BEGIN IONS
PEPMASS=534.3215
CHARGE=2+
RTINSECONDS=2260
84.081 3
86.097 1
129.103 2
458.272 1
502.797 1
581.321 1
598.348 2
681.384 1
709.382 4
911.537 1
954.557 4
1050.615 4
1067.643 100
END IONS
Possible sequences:
1. RVGERQPLL	0.90
Formula: C46H82N16O13; Theoretical neutral mass: 1066.6247 Da; Error: +3.5 ppm; Matched intensity: 8%; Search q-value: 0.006
Explained peaks: 911.537 [y8], 598.348 [b5], 581.321 [b5-NH3], 709.382 [b6-NH3], 86.097 [immonium L/I]

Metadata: Sample origin: Homo sapiens. The sample: run type: fraction series; strain: SK-N-MC expressing HLA-A*02:01; material: cells; health: Ewing sarcoma; treatment: untreated; extract: HLA class I peptides (bb7.2 immunoprecipitation); fraction: 8. The peptides were analyzed without enzymatic digestion. Measurements were performed with Orbitrap Fusion as the instrument.